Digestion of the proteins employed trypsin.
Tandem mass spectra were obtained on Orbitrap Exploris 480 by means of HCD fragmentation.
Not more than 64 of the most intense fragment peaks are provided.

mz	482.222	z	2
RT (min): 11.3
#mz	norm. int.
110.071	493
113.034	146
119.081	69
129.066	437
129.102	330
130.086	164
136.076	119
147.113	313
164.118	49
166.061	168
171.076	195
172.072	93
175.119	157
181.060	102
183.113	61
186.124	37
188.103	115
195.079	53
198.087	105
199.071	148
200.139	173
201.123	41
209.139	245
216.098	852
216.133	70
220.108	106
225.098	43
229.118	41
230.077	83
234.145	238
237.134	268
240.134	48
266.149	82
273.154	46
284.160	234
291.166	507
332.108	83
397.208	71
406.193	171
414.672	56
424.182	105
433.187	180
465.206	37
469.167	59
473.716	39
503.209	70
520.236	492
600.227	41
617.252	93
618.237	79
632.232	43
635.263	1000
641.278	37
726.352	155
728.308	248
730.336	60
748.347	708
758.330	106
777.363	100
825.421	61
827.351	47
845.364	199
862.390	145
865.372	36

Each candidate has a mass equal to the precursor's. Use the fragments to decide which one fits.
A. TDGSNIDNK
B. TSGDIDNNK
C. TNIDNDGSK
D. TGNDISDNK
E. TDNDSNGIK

Candidate C, TNIDNDGSK. Matched ions (b and y): 2 for A, 2 for B, 9 for C, 2 for D and 3 for E.

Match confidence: 0.99
Fragment assignments: 147.113 y1+; 234.145 y2+; 291.166 y3+; 406.193 y4+; 520.236 y5+; 635.263 y6+; 748.347 y7+; 862.390 y8+; 216.098 b2+; 129.102 y1-H2O+; 130.086 y1-NH3+; 216.133 y2-H2O+; 273.154 y3-H2O+; 503.209 y5-NH3+; 617.252 y6-H2O+; 618.237 y6-NH3+; 730.336 y7-H2O+; 845.364 y8-NH3+; 198.087 b2-H2O+; 199.071 b2-NH3+; 188.103 a2+; 201.123 int. ID-CO; 229.118 int. ID; 230.077 int. DN